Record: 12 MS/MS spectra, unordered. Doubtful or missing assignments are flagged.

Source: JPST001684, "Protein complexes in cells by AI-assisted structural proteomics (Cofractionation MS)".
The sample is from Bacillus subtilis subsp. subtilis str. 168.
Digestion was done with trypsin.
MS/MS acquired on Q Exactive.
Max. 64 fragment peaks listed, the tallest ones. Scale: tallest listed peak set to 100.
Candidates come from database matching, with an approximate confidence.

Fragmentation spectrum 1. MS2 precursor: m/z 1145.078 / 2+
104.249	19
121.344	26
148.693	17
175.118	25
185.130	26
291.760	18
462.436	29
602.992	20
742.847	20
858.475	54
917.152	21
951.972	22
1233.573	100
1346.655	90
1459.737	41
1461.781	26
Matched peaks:
175.118  y1 +R
1233.573  y11
1346.655  y12 +I
1459.737  y13 +I
185.130  b2 +AL
Proposed sequence: ALMTNAEVIIMDEPTAALTER
ID confidence: good, 90%
Lower-ranked matches: nothing close
Calculated mass: 2288.1392 Da; Neutral mass: 2288.141 Da

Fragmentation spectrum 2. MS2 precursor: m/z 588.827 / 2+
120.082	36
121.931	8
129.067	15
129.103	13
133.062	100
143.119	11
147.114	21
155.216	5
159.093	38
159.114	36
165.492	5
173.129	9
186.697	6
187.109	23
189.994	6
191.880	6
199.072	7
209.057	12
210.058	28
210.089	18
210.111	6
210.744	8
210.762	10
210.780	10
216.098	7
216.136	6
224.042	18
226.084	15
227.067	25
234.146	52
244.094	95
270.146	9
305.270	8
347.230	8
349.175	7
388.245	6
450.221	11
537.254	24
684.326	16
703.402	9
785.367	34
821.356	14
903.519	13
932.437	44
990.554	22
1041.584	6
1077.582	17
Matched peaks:
147.114  y1 +K
234.146  y2 +S
347.230  y3 +L
703.402  y6 +QEV
903.519  y8 +SL
990.554  y9 +S
1077.582  y10 +S
187.109  b2 +VS
129.103  y1-H2O
216.136  y2-H2O
159.114  a2
Proposed sequence: VSSSLQEVLSK
ID confidence: firm, 99%
Lower-ranked matches: nothing close
Calculated mass: 1175.6398 Da; Neutral mass: 1175.639 Da

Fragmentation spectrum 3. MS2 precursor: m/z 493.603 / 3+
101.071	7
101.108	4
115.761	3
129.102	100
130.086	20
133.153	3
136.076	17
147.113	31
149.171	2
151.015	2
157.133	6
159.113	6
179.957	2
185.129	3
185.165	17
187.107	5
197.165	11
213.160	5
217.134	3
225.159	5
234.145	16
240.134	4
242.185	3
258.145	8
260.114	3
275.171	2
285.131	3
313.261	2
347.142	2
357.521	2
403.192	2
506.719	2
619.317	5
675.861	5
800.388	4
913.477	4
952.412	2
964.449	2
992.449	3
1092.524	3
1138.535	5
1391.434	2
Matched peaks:
147.113  y1 +K
275.171  y2 +Q
1138.535  y9
619.317  y10++ +V
675.861  y11++ +L
242.185  b2 +KL
129.102  y1-H2O
130.086  y1-NH3
258.145  y2-NH3
225.159  b2-NH3
101.108  a1
313.261  a3
101.071  Q immonium
136.076  Y immonium
Proposed sequence: KLVSVNRDEYQK
ID confidence: good, 90%
Lower-ranked matches: nothing close
Calculated mass: 1477.7889 Da; Neutral mass: 1477.787 Da

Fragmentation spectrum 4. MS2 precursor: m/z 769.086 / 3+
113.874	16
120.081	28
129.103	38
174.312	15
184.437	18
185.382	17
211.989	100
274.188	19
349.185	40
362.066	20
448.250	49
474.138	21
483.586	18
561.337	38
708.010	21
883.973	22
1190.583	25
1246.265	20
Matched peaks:
349.185  y3 +SSR
448.250  y4 +V
561.337  y5 +L
1190.583  y11
Proposed sequence: KLVSNISPYLTDGENILVSSR
ID confidence: tentative, 60%
Lower-ranked matches: nothing close
Neutral mass: 2304.236 Da

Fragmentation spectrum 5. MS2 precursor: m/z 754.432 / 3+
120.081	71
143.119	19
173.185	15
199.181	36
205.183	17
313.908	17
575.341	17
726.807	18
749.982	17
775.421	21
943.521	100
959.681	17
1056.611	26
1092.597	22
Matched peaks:
575.341  y5
775.421  y7 +AE
1092.597  y10 +FGL
943.521  b9
1056.611  b10 +I
143.119  a2
120.081  F immonium
Proposed sequence: AVYKVDPGLILFGLAESELVK
ID confidence: good, 90%
Lower-ranked matches: nothing close
Calculated mass: 2260.2719 Da; Neutral mass: 2260.274 Da

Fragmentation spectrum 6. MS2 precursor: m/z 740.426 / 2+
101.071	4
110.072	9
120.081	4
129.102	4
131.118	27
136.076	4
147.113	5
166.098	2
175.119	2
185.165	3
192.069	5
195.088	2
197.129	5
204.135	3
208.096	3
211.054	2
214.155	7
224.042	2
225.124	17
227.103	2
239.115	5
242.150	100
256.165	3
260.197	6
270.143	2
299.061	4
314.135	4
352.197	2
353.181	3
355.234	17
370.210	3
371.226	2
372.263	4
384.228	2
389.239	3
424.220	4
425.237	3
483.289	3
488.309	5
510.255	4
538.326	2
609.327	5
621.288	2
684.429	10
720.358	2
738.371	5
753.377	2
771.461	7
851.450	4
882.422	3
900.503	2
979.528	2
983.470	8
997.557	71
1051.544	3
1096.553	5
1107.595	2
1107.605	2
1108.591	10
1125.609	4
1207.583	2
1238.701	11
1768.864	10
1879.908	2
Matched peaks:
147.113  y1 +K
260.197  y2 +L
389.239  y3 +E
488.309  y4 +V
684.429  y6 +PV
771.461  y7 +S
900.503  y8 +E
997.557  y9 +P
1125.609  y10 +Q
1238.701  y11 +I
242.150  b2 +LQ
355.234  b3 +I
483.289  b4 +Q
129.102  y1-H2O
371.226  y3-H2O
1107.605  y10-H2O
1108.591  y10-NH3
225.124  b2-NH3
214.155  a2
197.129  int PV
227.103  int PE
314.135  int PES
370.210  int QIQ
425.237  int PVVE
510.255  int PESPV
538.326  int PVVEL
609.327  int PESPVV
101.071  Q immonium
Proposed sequence: LQIQPESPVVELK
ID confidence: firm, 99%
Lower-ranked matches: nothing close
Calculated mass: 1478.8344 Da; Neutral mass: 1478.837 Da

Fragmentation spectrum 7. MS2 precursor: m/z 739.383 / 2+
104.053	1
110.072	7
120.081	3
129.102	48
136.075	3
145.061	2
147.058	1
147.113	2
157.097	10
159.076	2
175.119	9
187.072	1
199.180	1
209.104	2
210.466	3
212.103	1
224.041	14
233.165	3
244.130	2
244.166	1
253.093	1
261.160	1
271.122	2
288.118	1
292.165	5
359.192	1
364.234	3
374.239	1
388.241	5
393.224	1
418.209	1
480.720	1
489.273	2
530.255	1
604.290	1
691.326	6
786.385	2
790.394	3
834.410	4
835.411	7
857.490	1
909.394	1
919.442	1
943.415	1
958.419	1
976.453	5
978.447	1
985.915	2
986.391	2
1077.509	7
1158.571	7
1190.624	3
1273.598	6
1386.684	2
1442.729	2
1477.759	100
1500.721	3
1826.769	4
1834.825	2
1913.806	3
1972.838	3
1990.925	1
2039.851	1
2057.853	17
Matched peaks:
175.119  y1 +R
857.490  y9
1190.624  y12 +GFE
271.122  b2-NH3
1477.759  prec
104.053  M immonium
120.081  F immonium
Proposed sequence: MRGFEAEGAAAIVR
ID confidence: tentative, 60%
Lower-ranked matches: nothing close
Neutral mass: 1476.751 Da

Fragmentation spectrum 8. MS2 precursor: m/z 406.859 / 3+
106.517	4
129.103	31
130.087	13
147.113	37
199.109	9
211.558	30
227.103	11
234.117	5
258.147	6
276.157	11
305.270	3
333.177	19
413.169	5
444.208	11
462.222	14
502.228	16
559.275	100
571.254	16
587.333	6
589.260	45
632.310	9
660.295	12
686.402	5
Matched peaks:
147.113  y1 +K
276.157  y2 +E
333.177  y3 +G
462.222  y4 +E
559.275  y5 +P
502.228  b4
589.260  b5 +S
660.295  b6 +A
129.103  y1-H2O
130.087  y1-NH3
258.147  y2-H2O
444.208  y4-H2O
571.254  b5-H2O
199.109  int PE-CO
227.103  int PE
413.169  int PEGE
Proposed sequence: TREDSAPEGEK
ID confidence: firm, 99%
Lower-ranked matches: nothing close
Calculated mass: 1217.5524 Da; Neutral mass: 1217.555 Da

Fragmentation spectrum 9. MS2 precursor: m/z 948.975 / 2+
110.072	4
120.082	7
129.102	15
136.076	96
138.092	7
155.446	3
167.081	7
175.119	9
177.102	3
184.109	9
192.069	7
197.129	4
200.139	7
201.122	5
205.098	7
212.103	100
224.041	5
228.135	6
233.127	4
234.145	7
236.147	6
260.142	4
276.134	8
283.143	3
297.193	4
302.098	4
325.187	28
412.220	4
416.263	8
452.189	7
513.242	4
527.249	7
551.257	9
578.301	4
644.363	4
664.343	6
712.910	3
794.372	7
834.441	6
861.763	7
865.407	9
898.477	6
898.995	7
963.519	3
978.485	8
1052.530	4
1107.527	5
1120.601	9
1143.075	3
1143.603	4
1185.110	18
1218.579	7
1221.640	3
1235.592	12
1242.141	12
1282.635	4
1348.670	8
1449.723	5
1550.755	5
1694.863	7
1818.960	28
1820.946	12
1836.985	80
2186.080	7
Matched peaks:
234.145  y2 +SK
578.301  y5 +C[+71.0371]GI
794.372  y7 +SE
865.407  y8 +A
978.485  y9 +I
1107.527  y10 +E
1235.592  y11 +Q
1348.670  y12 +I
1449.723  y13 +T
1550.755  y14 +T
205.098  b2 +GF
276.134  b3 +A
129.102  y1-H2O
1218.579  y11-NH3
177.102  a2
120.082  F immonium
Proposed sequence: GFAATTIQEIASEC[+71.0371]GISK
ID confidence: good, 90%
Lower-ranked matches: nothing close
Neutral mass: 1895.935 Da

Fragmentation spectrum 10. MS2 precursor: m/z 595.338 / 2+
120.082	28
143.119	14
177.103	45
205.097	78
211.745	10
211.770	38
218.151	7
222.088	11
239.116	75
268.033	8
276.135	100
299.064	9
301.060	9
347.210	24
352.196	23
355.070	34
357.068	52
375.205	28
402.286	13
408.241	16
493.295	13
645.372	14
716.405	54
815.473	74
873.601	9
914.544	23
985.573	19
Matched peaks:
402.286  y3 +VRK
645.372  y5 +NE
716.405  y6 +A
815.473  y7 +V
408.241  y7++
914.544  y8 +V
985.573  y9 +A
493.295  y9++
205.097  b2 +GF
276.135  b3 +A
375.205  b4 +V
177.103  a2
347.210  a4
120.082  F immonium
Proposed sequence: GFAVVANEVRK
ID confidence: firm, 99%
Lower-ranked matches: nothing close
Calculated mass: 1188.6615 Da; Neutral mass: 1188.661 Da

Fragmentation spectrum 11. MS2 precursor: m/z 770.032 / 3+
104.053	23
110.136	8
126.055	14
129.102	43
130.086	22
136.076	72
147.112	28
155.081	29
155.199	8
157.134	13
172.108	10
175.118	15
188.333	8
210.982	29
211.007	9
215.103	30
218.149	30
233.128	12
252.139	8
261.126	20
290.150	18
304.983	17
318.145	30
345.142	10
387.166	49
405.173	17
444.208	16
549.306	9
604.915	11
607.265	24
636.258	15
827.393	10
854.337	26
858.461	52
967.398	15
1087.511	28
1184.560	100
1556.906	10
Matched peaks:
147.112  y1 +K
218.149  y2 +A
549.306  y5 +SMI
827.393  y7 +YD
1087.511  y9 +PY
1184.560  y10 +P
215.103  b2 +VD
444.208  b5 +SAA
607.265  b6 +Y
129.102  y1-H2O
130.086  y1-NH3
155.081  int PG
318.145  int YPG
345.142  int DSAA
405.173  int PGYS
104.053  M immonium
136.076  Y immonium
Proposed sequence: VDSAAYPGYSIPPYYDSMIAK
ID confidence: good, 90%
Lower-ranked matches: nothing close
Calculated mass: 2307.0769 Da; Neutral mass: 2307.074 Da

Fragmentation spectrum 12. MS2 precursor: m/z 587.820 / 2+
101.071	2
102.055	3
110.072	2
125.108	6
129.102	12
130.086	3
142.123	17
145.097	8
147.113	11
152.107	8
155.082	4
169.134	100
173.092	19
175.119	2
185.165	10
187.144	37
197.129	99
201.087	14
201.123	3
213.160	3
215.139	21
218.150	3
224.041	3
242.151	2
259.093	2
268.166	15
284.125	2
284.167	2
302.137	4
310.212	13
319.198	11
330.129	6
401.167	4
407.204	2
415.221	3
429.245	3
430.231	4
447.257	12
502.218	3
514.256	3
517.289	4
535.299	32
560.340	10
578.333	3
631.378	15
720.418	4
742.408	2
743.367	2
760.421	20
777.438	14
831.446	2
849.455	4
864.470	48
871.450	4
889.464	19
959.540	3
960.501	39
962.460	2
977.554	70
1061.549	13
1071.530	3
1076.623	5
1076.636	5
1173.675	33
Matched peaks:
147.113  y1 +K
218.150  y2 +A
319.198  y3 +T
447.257  y4 +Q
560.340  y5 +I
631.378  y6 +A
760.421  y7 +E
889.464  y8 +E
960.501  y9 +A
1061.549  y10 +T
215.139  b2 +LT
415.221  b4 +AE
129.102  y1-H2O
130.086  y1-NH3
201.123  y2-NH3
429.245  y4-H2O
430.231  y4-NH3
742.408  y7-H2O
871.450  y8-H2O
197.129  b2-H2O
268.166  b3-H2O
187.144  a2
145.097  int TA-CO
155.082  int TA-H2O
173.092  int TA
201.087  int AE
242.151  int IQ
259.093  int EE
284.125  int TAE-H2O
302.137  int TAE
330.129  int AEE
401.167  int AEEA
101.071  Q immonium
102.055  E immonium
Proposed sequence: LTAEEAIQTAK
ID confidence: firm, 99%
Lower-ranked matches: nothing close
Calculated mass: 1173.6241 Da; Neutral mass: 1173.625 Da